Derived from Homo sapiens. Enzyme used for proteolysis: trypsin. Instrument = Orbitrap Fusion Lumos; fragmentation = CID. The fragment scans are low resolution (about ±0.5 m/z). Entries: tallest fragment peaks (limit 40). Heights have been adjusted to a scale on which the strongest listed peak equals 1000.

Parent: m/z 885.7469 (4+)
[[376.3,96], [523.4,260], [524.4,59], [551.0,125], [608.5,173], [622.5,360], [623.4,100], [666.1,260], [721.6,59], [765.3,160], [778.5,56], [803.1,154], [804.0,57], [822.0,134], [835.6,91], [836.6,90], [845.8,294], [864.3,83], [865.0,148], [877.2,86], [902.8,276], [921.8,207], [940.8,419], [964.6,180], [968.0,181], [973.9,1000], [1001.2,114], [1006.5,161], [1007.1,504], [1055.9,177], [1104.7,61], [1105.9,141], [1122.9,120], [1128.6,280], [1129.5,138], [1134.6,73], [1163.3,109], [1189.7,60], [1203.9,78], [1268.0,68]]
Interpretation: [+229.1629]-VGELK[+229.1629]DDDFEK[+229.1629]ISELGAGNGGVVFK[+229.1629] [very strong, 99%]
Chemical formula: C148[13C]16H263N33[15N]4O48; Calculated monoisotopic mass: 3538.9694 Da; Precursor mass error: -3.1 ppm; Bonds covered: 13 of 24; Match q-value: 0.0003; From protein: Dual specificity mitogen-activated protein kinase kinase 1 (MAP2K1, Q02750); Species: Homo sapiens; Order not shown by the fragments: V1-D6, F9-E14, G18-N19
Peak assignments: y1 (376.3); y2 (523.4); y3 (622.5); y4 (721.6); y5 (778.5); y6 (835.6); y8 (1006.5); y10 (1134.6); y17^2+ (1105.9); y18^2+ (1163.3); b6^2+ (551.0); b7^2+ (608.5); b8^2+ (666.1); b14^3+ (765.3); b15^2+ (1203.9); b15^3+ (803.1); b16^3+ (822.0); b17^2+ (1268.0); b17^3+ (845.8); b19^3+ (902.8); b20^3+ (921.8); b21^3+ (940.8); b22^3+ (973.9); b24^3+ (1055.9); y2 M+1 (524.4); y3 M+1 (623.4)